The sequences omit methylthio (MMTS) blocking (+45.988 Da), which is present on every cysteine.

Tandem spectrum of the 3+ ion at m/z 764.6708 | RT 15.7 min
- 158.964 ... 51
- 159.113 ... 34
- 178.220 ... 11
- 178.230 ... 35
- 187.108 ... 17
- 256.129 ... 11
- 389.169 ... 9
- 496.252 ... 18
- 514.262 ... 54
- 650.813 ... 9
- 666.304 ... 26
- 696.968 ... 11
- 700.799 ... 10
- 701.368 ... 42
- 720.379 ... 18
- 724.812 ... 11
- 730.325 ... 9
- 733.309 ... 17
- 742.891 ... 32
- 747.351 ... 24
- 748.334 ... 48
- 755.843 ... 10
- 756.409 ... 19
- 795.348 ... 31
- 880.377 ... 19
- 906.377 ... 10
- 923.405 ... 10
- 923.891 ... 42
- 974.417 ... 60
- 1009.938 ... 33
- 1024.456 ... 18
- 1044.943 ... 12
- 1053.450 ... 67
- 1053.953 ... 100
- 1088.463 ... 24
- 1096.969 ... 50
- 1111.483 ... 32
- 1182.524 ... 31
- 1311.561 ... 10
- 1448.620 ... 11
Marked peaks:
  666.304 y6
  795.348 y7 +E
  923.405 y8 +Q
  1024.456 y9 +T
  1111.483 y10 +S
  1182.524 y11 +A
  1311.561 y12 +E
  1448.620 y13 +H
  724.812 y13 2+
  880.377 y16 2+ +SSH
  923.891 y17 2+ +S
  974.417 y18 2+ +T
  1009.938 y19 2+ +A
  1053.450 y20 2+ +S
  1096.969 y21 2+ +S
  187.108 b2 +VS
  389.169 y7-H2O 2+
  906.377 y8-NH3
  1044.943 y20-NH3 2+
  1088.463 y21-NH3 2+
  256.129 b3-H2O
  159.113 a2
  1053.953 y20 2+ isotope
Best match: VSSATSSSHHEASTQETSESSR [99%]
Modifications: none; Formula: C88H142N30O42; Calculated monoisotopic mass: 2290.9898 Da; Precursor mass error: +0.3 ppm; Matched intensity: 61%; Cleavages seen: 14 of 21; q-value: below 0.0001; Source protein: Myeloid/lymphoid or mixed-lineage leukemia; translocated to, 6 (Mllt6, B1AR10); Position in protein: 289-310; Protein's organism: Mus musculus

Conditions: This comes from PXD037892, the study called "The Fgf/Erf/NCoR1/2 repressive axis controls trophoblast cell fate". Taxonomy: Mus musculus. The sample: strain: TSGFP trophoblast stem cell line; material: trophoblast stem cells; genotype: Tbl1x-3xFlag overexpression; treatment: PD0325901; dose: 3 µM; extract: anti-FLAG co-immunoprecipitation of nuclear extract, on-bead digest; method: Orbitrap Fusion Lumos. The peptides come from proteins digested with trypsin. The fragmentation method was HCD.